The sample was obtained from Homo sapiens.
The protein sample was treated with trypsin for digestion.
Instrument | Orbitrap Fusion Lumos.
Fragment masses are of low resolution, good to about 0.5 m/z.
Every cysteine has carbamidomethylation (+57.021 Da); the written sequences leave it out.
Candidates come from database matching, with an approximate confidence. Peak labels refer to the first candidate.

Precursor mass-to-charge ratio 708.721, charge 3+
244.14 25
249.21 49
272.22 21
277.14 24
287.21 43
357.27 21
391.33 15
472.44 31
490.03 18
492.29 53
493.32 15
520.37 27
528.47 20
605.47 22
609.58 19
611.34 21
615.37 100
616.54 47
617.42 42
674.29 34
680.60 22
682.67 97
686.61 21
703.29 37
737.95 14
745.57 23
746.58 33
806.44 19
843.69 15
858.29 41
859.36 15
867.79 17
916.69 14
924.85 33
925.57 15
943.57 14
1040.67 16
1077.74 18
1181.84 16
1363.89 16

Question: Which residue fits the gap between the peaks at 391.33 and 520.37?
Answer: Observed difference: 129.04. Matching residue: glutamate (E). Residue mass: 129.04.

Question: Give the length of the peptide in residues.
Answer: The peptide has 18 residues.

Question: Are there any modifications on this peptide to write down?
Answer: No, none to report.

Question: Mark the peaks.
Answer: a2 = 249.21, b2 = 277.14, y3 = 287.21, b3 = 391.33, y8++ = 472.44, b4 = 520.37, y5 = 528.47, a5 = 605.47, b5-H2O = 615.37, b5-H2O M+1 = 616.54, y12++ = 682.67, y13++ = 746.58, y7 = 806.44, b7 = 858.29, b7 M+1 = 859.36, y15++ = 867.79, y16++ = 924.85, y8-H2O = 925.57, y8 = 943.57, b10 = 1181.84, y12 = 1363.89

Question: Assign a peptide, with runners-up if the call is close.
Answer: YLNEIKPPIIHYDLKPGN (0.99)

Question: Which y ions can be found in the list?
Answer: y3, y5, y7, y8, y12, y13, y15 and y16.

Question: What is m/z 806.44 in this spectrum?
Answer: m/z 806.44 = y7; the last 7 residues (YDLKPGN), charge 1+.